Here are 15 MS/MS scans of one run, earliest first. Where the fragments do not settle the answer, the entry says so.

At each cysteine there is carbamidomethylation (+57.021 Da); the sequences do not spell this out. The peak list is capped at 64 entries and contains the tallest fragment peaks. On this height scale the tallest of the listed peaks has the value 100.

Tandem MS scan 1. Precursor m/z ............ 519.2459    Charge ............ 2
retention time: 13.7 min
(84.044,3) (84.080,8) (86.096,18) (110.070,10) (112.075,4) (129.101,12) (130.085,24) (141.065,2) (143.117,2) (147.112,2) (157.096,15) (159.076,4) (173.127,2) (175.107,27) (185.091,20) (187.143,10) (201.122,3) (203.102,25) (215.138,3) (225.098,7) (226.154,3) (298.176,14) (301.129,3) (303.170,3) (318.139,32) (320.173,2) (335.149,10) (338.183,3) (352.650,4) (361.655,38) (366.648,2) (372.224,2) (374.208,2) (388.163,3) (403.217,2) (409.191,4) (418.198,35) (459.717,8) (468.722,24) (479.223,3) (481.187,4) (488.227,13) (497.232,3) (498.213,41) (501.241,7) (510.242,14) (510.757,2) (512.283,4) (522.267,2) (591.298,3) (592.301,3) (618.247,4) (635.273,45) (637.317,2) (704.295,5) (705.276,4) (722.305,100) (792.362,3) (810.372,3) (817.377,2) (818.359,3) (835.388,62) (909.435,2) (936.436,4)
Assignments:
y_2 +CR: 335.15
y_3 +Y: 498.21
y_4 +H: 635.27
y_4++: 318.14
y_5 +S: 722.31
y_5++: 361.66
y_6 +L: 835.39
y_6++: 418.20
y_7 +T: 936.44
y_7++: 468.72
b_2 +TT: 203.10
b_4 +LS: 403.22
y_3-NH3: 481.19
y_4-NH3: 618.25
y_5-H2O: 704.30
y_5-NH3: 705.28
y_5-H2O++: 352.65
y_6-H2O: 817.38
y_6-NH3: 818.36
y_6-H2O++: 409.19
y_7-H2O++: 459.72
b_2-H2O: 185.09
b_3-H2O: 298.18
b_5-H2O: 522.27
a_2: 175.11
parent-H2O++: 510.24
internal LS-CO: 173.13
internal TL-CO: 187.14
internal LS: 201.12
internal TL: 215.14
internal SH: 225.10
internal HY: 301.13
internal LSH-H2O: 320.17
internal LSH: 338.18
internal SHY: 388.16
imm(L/I): 86.10
imm(H): 110.07
Best candidate: TTLSHYCR
Estimated probability: 0.99
Other candidates: -

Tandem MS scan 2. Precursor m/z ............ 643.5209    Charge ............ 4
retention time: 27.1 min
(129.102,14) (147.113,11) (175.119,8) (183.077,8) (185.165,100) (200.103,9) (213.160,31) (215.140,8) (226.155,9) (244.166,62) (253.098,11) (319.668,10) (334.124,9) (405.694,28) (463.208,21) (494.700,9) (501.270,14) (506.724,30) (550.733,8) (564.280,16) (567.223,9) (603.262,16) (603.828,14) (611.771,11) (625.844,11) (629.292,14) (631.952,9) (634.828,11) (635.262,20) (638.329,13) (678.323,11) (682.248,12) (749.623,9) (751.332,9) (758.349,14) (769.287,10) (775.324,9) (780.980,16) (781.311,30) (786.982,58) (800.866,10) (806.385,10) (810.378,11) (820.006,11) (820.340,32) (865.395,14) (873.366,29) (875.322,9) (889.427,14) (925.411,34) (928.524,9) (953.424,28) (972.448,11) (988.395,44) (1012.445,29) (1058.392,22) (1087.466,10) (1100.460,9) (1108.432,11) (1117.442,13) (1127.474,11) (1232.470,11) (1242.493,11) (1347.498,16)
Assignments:
y_1 +K: 147.11
y_2 +P: 244.17
y_4 +QE: 501.27
y_5 +H: 638.33
y_5++: 319.67
y_7 +GD: 810.38
y_7++: 405.69
y_8 +N(+0.98): 925.41
y_8++: 463.21
y_9 +S: 1012.45
y_9++: 506.72
y_10 +D: 1127.47
y_11 +D: 1242.49
y_20+++: 786.98
y_21+++ +V: 820.01
b_2 +IV: 213.16
y_1-H2O: 129.10
y_2-H2O: 226.16
a_2: 185.17
Best candidate: IVLERDDEDDEDDSN(+0.98)GDHQEPK
Estimated probability: 0.99
Other candidates: -

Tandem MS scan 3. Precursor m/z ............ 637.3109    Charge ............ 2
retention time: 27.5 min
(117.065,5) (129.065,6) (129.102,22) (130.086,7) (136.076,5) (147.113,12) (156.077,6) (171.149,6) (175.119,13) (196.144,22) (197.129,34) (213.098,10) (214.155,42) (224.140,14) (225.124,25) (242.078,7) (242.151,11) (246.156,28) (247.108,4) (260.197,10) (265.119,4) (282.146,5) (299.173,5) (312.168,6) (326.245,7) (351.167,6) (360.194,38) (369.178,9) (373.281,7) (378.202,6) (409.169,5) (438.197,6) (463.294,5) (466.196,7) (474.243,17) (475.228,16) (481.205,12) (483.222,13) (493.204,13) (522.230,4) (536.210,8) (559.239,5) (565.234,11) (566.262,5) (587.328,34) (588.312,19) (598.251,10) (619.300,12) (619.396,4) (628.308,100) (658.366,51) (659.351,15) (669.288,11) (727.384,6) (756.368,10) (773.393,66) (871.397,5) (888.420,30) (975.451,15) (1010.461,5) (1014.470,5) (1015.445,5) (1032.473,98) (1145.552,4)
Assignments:
y_1 +R: 175.12
y_2 +A: 246.16
y_4 +N(+0.98)N: 475.23
y_5 +L: 588.31
y_6 +A: 659.35
y_7 +N: 773.39
y_8 +D: 888.42
y_9 +S: 975.45
y_10 +G: 1032.47
y_11 +L: 1145.55
b_2 +QL: 242.15
b_3 +G: 299.17
y_7-NH3: 756.37
y_8-NH3: 871.40
y_10-H2O: 1014.47
y_10-NH3: 1015.45
b_2-H2O: 224.14
b_2-NH3: 225.12
b_3-NH3: 282.15
b_4-NH3: 369.18
b_5-H2O: 483.22
b_6-NH3: 598.25
b_7-NH3: 669.29
b_10-H2O: 1010.46
a_2: 214.16
parent-H2O++: 628.31
Best candidate: QLGSDNALN(+0.98)NAR
Estimated probability: 0.70
Other candidates: QLGSDNALNN(+0.98)AR (0.20)

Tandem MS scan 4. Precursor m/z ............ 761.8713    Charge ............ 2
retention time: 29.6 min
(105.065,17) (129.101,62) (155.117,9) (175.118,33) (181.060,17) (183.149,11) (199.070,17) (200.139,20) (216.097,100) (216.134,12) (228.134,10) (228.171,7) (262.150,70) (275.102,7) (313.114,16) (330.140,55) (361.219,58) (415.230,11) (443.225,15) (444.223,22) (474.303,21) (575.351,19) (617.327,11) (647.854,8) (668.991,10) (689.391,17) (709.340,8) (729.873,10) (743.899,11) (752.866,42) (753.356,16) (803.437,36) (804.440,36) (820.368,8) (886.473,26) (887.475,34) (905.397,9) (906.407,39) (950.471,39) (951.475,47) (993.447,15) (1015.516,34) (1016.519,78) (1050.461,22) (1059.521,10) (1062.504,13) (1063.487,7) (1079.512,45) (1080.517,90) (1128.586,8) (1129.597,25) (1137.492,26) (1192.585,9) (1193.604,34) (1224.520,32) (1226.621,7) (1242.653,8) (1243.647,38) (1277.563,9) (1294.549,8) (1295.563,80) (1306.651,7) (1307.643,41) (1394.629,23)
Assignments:
y_1 +R: 175.12
y_2 +S: 262.15
y_3 +V: 361.22
y_4 +I: 474.30
y_5 +T: 575.35
y_6 +N: 689.39
y_7 +N: 803.44
y_8 +M(+15.99): 950.47
y_9 +E: 1079.51
y_11 +NL: 1306.65
b_2 +SQ: 216.10
b_3 +N: 330.14
b_4 +L: 443.23
y_8-CH4SO: 886.47
y_9-CH4SO: 1015.52
y_12-NH3++: 709.34
b_2-NH3: 199.07
b_3-NH3: 313.11
a_4: 415.23
y_7 iso1: 804.44
y_8-CH4SO iso1: 887.48
y_8 iso1: 951.48
y_9-CH4SO iso1: 1016.52
y_9 iso1: 1080.52
Best candidate: SQNLEM(+15.99)NNTIVSR via the M+1 peak
Estimated probability: 0.99
Other candidates: -

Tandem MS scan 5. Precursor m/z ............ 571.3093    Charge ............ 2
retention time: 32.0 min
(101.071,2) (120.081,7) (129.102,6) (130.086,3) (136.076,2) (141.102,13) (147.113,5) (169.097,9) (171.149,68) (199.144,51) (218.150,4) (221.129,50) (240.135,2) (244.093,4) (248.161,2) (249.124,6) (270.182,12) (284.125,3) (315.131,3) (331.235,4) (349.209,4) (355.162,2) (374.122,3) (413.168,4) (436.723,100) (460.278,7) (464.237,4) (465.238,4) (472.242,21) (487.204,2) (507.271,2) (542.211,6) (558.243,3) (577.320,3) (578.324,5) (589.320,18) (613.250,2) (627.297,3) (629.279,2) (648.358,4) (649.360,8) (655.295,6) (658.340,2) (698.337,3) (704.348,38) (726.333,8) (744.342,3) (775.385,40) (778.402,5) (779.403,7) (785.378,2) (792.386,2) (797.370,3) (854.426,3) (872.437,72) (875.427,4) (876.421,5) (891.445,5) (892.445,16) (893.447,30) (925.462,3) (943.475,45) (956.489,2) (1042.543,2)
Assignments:
y_1 +K: 147.11
y_2 +A: 218.15
y_3 +L: 331.24
y_4 +E: 460.28
y_5 +E: 589.32
y_6 +N(+0.98): 704.35
y_7 +A: 775.39
y_8 +P: 872.44
y_8++: 436.72
y_9 +A: 943.48
y_9++: 472.24
y_10 +V: 1042.54
b_2 +VV: 199.14
b_3 +A: 270.18
y_1-H2O: 129.10
y_1-NH3: 130.09
y_8-H2O: 854.43
y_9-H2O: 925.46
a_2: 171.15
internal AP-CO: 141.10
internal AP: 169.10
internal APA: 240.14
internal PAN(+0.98): 284.13
internal APAN(+0.98): 355.16
internal N(+0.98)EE: 374.12
internal PAN(+0.98)E: 413.17
internal N(+0.98)EEL: 487.20
internal PAN(+0.98)EE: 542.21
internal PAN(+0.98)EEL: 655.30
Best candidate: VVAPAN(+0.98)EELAK
Estimated probability: 0.99
Other candidates: -

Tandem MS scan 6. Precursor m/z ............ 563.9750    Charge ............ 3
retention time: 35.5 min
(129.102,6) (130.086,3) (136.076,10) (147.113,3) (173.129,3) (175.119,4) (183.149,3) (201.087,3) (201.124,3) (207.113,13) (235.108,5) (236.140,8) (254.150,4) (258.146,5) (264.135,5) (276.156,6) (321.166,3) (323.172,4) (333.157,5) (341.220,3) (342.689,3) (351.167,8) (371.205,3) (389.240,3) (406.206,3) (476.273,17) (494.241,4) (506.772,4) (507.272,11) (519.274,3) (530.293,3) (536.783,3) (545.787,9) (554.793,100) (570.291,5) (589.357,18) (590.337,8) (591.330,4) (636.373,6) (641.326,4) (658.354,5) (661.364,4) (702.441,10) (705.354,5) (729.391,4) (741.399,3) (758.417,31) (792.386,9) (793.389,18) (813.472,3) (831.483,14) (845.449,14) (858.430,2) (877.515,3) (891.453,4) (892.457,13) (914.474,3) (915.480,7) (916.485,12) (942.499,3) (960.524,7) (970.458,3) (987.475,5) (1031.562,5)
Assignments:
y_1 +K: 147.11
y_2 +E: 276.16
y_3 +I: 389.24
y_4 +S: 476.27
y_5 +I: 589.36
y_6 +I: 702.44
y_7 +E: 831.48
y_8 +E: 960.52
y_9 +A: 1031.56
b_2++ +KK: 129.10
b_5 +SDA: 530.29
b_6 +Q: 658.35
b_7 +A: 729.39
b_8 +E: 858.43
b_9 +E: 987.48
b_9++: 494.24
y_1-NH3: 130.09
y_2-H2O: 258.15
y_7-H2O: 813.47
b_6-NH3: 641.33
b_6-NH3++: 321.17
Best candidate: KKSDAQAEEIISIEK via the M+1 peak
Estimated probability: 0.99
Other candidates: -

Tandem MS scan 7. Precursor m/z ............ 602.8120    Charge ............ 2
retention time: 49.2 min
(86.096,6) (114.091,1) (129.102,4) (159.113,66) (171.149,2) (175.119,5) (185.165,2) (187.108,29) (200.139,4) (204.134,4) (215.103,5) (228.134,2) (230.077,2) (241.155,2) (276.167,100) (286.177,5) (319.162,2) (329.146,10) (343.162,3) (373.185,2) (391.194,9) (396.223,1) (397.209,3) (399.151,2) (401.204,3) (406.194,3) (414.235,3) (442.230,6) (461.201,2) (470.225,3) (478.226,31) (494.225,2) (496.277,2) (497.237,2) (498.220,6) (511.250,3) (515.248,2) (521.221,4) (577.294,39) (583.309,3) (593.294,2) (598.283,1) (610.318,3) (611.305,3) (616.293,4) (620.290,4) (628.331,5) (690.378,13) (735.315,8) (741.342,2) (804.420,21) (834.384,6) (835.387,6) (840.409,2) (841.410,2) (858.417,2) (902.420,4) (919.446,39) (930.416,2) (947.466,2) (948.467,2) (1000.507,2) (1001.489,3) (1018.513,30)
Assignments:
y_1 +R: 175.12
y_2 +T: 276.17
y_3 +N(+0.98): 391.19
y_4 +S: 478.23
y_5 +V: 577.29
y_6 +L: 690.38
y_7 +N: 804.42
y_8 +D: 919.45
y_9 +V: 1018.51
b_2 +SV: 187.11
b_3 +V: 286.18
b_4 +D: 401.20
b_5 +N: 515.25
b_6 +L: 628.33
y_3-H2O: 373.19
y_4-NH3: 461.20
y_8-NH3: 902.42
y_9-H2O: 1000.51
y_9-NH3: 1001.49
b_5-H2O: 497.24
b_5-NH3: 498.22
b_6-H2O: 610.32
b_6-NH3: 611.31
a_2: 159.11
internal NL-CO: 200.14
internal VD: 215.10
internal NL: 228.13
internal DN: 230.08
internal VDN: 329.15
internal DNL: 343.16
internal NLVS: 414.24
internal VDNL: 442.23
imm(L/I): 86.10
Best candidate: SVVDNLVSN(+0.98)TR
Estimated probability: 0.99
Other candidates: -

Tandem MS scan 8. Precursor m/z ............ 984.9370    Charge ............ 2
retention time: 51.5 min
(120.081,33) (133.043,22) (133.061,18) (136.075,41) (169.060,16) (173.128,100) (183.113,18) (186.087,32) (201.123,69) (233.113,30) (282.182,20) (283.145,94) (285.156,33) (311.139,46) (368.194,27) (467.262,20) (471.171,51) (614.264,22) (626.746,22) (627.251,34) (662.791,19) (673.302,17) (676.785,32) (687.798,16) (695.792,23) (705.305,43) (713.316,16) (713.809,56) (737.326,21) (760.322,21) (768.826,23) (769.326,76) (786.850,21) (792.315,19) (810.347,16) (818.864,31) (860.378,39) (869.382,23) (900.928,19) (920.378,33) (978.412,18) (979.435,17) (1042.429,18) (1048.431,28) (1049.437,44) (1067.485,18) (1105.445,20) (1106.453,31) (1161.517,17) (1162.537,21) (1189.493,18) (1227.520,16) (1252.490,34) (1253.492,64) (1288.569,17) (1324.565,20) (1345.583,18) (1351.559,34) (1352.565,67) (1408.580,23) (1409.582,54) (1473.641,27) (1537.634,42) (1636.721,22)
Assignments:
y_1 +N: 133.06
b_2 +FY: 311.14
b_3 +C: 471.17
b_6 +SPH: 792.32
b_7 +Q: 920.38
b_9 +GA: 1048.43
b_10 +G: 1105.45
b_11 +M(+15.99): 1252.49
b_11++: 626.75
b_12 +V: 1351.56
b_13 +G: 1408.58
b_14 +Q(+0.98): 1537.63
b_14++: 769.33
b_15++ +V: 818.86
b_16++ +T: 869.38
b_13-H2O++: 695.79
b_14-H2O++: 760.32
b_15-NH3++: 810.35
b_16-H2O++: 860.38
a_2: 283.15
internal GAG: 186.09
imm(F): 120.08
imm(C(cam)): 133.04
imm(Y): 136.08
b_11++ iso1: 627.25
Best candidate: FYCSPHQGAGM(+15.99)VGQ(+0.98)VTVN
Estimated probability: 0.85
Other candidates: FYCSPHQGAGM(+15.99)VGQVTVN(+0.98) (0.10)

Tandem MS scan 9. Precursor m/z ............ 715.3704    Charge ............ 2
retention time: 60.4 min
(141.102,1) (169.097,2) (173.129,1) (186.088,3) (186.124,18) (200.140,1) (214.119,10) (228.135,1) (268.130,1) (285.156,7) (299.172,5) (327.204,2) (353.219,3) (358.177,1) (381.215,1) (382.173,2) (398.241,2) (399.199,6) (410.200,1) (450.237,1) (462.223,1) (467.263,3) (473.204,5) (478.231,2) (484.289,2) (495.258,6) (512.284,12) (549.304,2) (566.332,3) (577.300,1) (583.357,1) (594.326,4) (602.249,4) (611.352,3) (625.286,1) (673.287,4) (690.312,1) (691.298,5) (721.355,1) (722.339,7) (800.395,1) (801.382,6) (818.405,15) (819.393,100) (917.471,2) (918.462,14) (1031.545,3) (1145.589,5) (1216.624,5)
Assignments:
y_4: 462.22
y_5 +Y: 625.29
y_6 +P: 722.34
y_7 +P: 819.39
y_7++: 410.20
y_8 +V: 918.46
y_9 +L: 1031.55
y_10 +N: 1145.59
y_11 +A: 1216.62
b_2 +NV: 214.12
b_3 +A: 285.16
b_4 +N: 399.20
b_5 +L: 512.28
b_6 +V: 611.35
y_2-H2O: 200.14
y_7-H2O: 801.38
b_3-NH3: 268.13
b_4-NH3: 382.17
b_5-NH3: 495.26
b_6-NH3: 594.33
a_2: 186.12
a_5: 484.29
a_6: 583.36
internal AN: 186.09
internal NL: 228.14
internal ANL: 299.17
internal NLV: 327.20
internal PPY: 358.18
internal VANL: 398.24
internal PPYD: 473.20
internal PPYDQ(+0.98): 602.25
internal PPYDQ(+0.98)A: 673.29
Best candidate: NVANLVPPYDQ(+0.98)AK
Estimated probability: 0.95
Other candidates: -

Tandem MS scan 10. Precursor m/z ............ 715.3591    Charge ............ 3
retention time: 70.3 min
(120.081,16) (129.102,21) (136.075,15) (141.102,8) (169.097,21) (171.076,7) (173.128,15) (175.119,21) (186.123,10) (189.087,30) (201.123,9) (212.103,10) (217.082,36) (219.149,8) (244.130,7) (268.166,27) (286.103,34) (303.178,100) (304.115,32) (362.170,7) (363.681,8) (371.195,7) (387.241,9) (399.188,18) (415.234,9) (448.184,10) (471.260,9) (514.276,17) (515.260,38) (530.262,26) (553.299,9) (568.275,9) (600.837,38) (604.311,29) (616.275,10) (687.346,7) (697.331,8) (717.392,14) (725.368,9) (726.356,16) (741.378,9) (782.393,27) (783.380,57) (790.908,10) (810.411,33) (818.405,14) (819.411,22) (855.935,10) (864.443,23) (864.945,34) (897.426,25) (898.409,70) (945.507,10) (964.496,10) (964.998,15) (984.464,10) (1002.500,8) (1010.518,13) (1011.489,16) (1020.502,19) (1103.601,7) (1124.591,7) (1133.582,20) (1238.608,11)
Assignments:
y_1 +R: 175.12
y_2 +Q: 303.18
y_4 +PN(+0.98): 515.26
y_6 +PN: 726.36
y_6++: 363.68
y_7 +G: 783.38
y_8 +D: 898.41
y_9 +I: 1011.49
y_10 +L: 1124.59
y_11 +N: 1238.61
y_13++ +DK: 741.38
y_14++ +V: 790.91
y_15++ +F: 864.44
y_17++ +SI: 964.50
b_2 +SE: 217.08
b_3 +S: 304.12
b_9: 1020.50
b_10 +L: 1133.58
y_14-NH3++: 782.39
y_15-NH3++: 855.94
b_3-H2O: 286.10
b_4-H2O: 399.19
b_9-H2O: 1002.50
a_2: 189.09
internal SI-CO: 173.13
internal SI: 201.12
internal PN: 212.10
internal DK: 244.13
internal FVD: 362.17
internal DKNL: 471.26
imm(F): 120.08
y_15++ iso1: 864.95
y_17++ iso1: 965.00
Best candidate: SESIFVDKNLIDGPNPN(+0.98)QR
Estimated probability: 0.95
Other candidates: -

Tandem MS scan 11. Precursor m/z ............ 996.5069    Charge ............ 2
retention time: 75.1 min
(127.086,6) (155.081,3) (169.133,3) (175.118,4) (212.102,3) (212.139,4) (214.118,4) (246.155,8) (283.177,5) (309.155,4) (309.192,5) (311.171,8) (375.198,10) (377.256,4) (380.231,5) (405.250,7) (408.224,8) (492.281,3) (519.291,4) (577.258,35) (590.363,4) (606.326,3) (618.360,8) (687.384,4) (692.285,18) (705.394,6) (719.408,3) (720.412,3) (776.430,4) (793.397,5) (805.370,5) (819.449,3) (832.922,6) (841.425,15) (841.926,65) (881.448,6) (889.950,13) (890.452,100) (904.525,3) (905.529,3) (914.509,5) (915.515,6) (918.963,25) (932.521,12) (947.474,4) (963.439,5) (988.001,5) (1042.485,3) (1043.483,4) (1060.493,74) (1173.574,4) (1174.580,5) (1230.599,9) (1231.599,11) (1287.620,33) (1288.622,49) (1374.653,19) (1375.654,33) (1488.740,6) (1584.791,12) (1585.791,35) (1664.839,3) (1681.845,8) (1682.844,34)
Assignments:
y_1 +R: 175.12
y_2 +A: 246.16
y_3 +E: 375.20
y_5 +SD: 577.26
y_6 +N(+0.98): 692.29
y_7 +L: 805.37
y_9 +GT: 963.44
y_10 +P: 1060.49
y_11 +L: 1173.57
y_12 +G: 1230.60
y_13 +G: 1287.62
y_14 +S: 1374.65
y_16 +PL: 1584.79
y_17 +P: 1681.85
y_17++: 841.43
y_18++ +P: 889.95
b_3 +VGG: 214.12
b_4 +P: 311.17
b_5 +P: 408.22
b_7 +PL: 618.36
b_8 +S: 705.39
b_11 +GGL: 932.52
y_10-H2O: 1042.49
b_8-H2O: 687.38
b_11-H2O: 914.51
a_4: 283.18
a_5: 380.23
a_7: 590.36
a_11: 904.53
parent-NH3++: 988.00
internal GP-CO: 127.09
internal GP: 155.08
internal GGP: 212.10
internal GGPP: 309.16
internal PPPL: 405.25
internal PPPLS: 492.28
a_11 iso1: 905.53
y_10-H2O iso1: 1043.48
y_11 iso1: 1174.58
y_12 iso1: 1231.60
y_13 iso1: 1288.62
Best candidate: VGGPPPLSGGLPGTLN(+0.98)SDEAR
Estimated probability: 0.99
Other candidates: -

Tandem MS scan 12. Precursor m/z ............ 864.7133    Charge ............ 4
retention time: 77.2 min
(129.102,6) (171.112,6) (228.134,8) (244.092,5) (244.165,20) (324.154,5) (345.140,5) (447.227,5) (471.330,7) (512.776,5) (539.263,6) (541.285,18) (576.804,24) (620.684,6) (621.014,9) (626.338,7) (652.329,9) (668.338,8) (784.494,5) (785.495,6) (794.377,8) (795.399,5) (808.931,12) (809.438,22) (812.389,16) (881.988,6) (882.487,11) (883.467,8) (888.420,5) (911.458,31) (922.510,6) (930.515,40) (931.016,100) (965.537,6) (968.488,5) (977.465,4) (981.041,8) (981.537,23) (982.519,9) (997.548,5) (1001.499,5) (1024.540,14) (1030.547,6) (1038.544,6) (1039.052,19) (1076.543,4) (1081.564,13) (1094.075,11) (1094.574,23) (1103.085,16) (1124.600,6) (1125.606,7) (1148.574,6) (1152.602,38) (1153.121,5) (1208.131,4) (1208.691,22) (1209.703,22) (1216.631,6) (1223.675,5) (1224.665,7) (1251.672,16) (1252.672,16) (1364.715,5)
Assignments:
y_2 +PK: 244.17
y_4 +KV: 471.33
y_7 +VVD: 784.49
y_11: 1208.69
y_16++: 881.99
y_17++ +P: 930.52
y_17+++: 620.68
y_18++ +T: 981.04
y_19++ +D: 1038.54
b_2 +VA: 171.11
b_6: 668.34
b_8 +GS: 812.39
b_9 +V: 911.46
b_10 +L: 1024.54
b_10++: 512.78
b_11 +G: 1081.56
b_11++: 541.29
b_12 +A: 1152.60
b_12++: 576.80
b_13 +V: 1251.67
b_13++: 626.34
y_1-H2O: 129.10
y_20-NH3++: 1094.08
b_8-H2O: 794.38
b_9-H2O++: 447.23
b_20-H2O++: 1001.50
a_9: 883.47
a_12: 1124.60
a_13: 1223.68
internal VQ: 228.13
internal QD: 244.09
internal PPE: 324.15
internal QDT: 345.14
internal PPETNL: 652.33
y_17+++ iso1: 621.01
y_7 iso1: 785.50
y_16++ iso1: 882.49
y_17++ iso1: 931.02
y_18++ iso1: 981.54
y_19++ iso1: 1039.05
y_20-NH3++ iso1: 1094.57
a_12 iso1: 1125.61
y_11 iso1: 1209.70
b_13 iso1: 1252.67
Best candidate: VARPEDGSVLGAVQDTPPETNLPNNVVVDKVPK via the M+1 peak
Estimated probability: 0.95
Other candidates: -

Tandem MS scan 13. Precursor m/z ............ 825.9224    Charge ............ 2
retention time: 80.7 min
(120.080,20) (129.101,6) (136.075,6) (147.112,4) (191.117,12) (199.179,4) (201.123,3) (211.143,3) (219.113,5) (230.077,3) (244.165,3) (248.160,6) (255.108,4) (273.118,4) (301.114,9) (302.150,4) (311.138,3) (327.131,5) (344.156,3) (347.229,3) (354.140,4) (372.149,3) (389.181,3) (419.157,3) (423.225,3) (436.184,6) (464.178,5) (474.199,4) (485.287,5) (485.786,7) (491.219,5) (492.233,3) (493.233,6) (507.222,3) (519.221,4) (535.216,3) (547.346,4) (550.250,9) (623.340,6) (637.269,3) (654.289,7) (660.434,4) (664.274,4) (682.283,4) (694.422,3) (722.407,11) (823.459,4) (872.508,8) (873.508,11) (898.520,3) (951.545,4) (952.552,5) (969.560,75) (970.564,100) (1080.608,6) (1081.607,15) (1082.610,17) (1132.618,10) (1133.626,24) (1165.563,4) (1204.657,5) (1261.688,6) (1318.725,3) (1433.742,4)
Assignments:
y_1 +K: 147.11
y_2 +T: 248.16
y_3 +V: 347.23
y_5 +SL: 547.35
y_6 +L: 660.43
y_8 +PD: 872.51
y_9 +P: 969.56
y_9++: 485.29
y_10 +Y: 1132.62
b_2 +FA: 219.11
b_6: 519.22
b_7 +Y: 682.28
y_1-H2O: 129.10
y_9-H2O: 951.55
b_7-H2O: 664.27
a_2: 191.12
a_7: 654.29
internal N(+0.98)GG: 230.08
internal AN(+0.98)GG: 301.11
internal GAYP: 389.18
internal PPDL: 423.23
internal PPDLSL: 623.34
imm(F): 120.08
imm(Y): 136.08
Best candidate: FAN(+0.98)GGAYPPDLSLVTK
Estimated probability: 0.55
Other candidates: -

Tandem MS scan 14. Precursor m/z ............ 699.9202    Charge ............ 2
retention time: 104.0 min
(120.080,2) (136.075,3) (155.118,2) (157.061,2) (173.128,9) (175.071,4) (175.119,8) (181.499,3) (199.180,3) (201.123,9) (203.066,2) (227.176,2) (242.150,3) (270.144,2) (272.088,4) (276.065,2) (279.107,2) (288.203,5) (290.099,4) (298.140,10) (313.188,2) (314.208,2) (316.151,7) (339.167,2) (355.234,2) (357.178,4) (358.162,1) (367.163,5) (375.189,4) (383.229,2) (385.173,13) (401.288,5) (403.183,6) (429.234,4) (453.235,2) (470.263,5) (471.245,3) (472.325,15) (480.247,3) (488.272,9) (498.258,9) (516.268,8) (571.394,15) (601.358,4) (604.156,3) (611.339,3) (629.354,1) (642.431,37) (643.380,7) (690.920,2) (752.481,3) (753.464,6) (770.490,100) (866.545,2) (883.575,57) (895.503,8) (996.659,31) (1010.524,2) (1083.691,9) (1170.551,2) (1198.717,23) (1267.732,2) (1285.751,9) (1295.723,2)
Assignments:
y_1 +R: 175.12
y_2 +L: 288.20
y_3 +L: 401.29
y_4 +A: 472.33
y_5 +V: 571.39
y_6 +A: 642.43
y_7 +Q: 770.49
y_8 +I: 883.58
y_9 +L: 996.66
y_10 +S: 1083.69
y_11 +N(+0.98): 1198.72
y_12 +S: 1285.75
y_12++: 643.38
b_2 +LS: 201.12
b_3 +N(+0.98): 316.15
b_4 +S: 403.18
b_5 +L: 516.27
b_6 +I: 629.35
y_7-NH3: 753.46
y_8-NH3: 866.55
y_12-H2O: 1267.73
b_3-H2O: 298.14
b_4-H2O: 385.17
b_5-H2O: 498.26
b_6-H2O: 611.34
a_2: 173.13
a_4: 375.19
a_5: 488.27
a_6: 601.36
parent-H2O++: 690.92
internal SN(+0.98)-CO: 175.07
internal LI-CO: 199.18
internal SN(+0.98): 203.07
internal LI: 227.18
internal IQ: 242.15
internal SN(+0.98)S-H2O: 272.09
internal SN(+0.98)S: 290.10
internal IQA: 313.19
internal SLI: 314.21
internal LIQ: 355.23
internal N(+0.98)SLI: 429.23
Best candidate: LSN(+0.98)SLIQAVALLR
Estimated probability: 0.99
Other candidates: -

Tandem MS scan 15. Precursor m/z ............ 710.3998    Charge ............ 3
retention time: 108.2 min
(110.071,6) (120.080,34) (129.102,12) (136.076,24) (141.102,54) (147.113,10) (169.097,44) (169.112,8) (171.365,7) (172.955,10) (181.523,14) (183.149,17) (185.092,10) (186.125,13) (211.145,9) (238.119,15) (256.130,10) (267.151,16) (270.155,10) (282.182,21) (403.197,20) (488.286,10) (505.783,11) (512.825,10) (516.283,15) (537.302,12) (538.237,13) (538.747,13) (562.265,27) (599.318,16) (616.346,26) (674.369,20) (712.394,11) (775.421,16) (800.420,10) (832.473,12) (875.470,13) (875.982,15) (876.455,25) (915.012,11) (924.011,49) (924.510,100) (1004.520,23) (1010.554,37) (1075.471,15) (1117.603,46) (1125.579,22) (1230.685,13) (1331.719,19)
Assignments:
y_1 +K: 147.11
y_6: 674.37
y_7 +T: 775.42
y_8 +T: 876.46
y_9 +Q: 1004.52
y_10 +L: 1117.60
y_11 +I: 1230.69
y_12 +T: 1331.72
y_16++: 875.47
y_17++ +P: 924.01
y_17+++: 616.35
b_2 +AP: 169.10
b_3 +L: 282.18
b_6 +PSA: 537.30
y_1-H2O: 129.10
y_17-H2O++: 915.01
a_2: 141.10
internal PL-CO: 183.15
internal PS: 185.09
internal PL: 211.15
internal PSA-H2O: 238.12
internal PSA: 256.13
internal PSAF: 403.20
internal PSAFL: 516.28
imm(H): 110.07
imm(F): 120.08
imm(Y): 136.08
y_17++ iso1: 924.51
Best candidate: APLPSAFLTILQTTHGLGYK via the M+1 peak
Estimated probability: 0.99
Other candidates: -

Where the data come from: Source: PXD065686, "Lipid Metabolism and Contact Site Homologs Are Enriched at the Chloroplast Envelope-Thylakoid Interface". Source organism: Lathyrus oleraceus. Proteolysis was carried out with trypsin. MS used: Orbitrap Eclipse.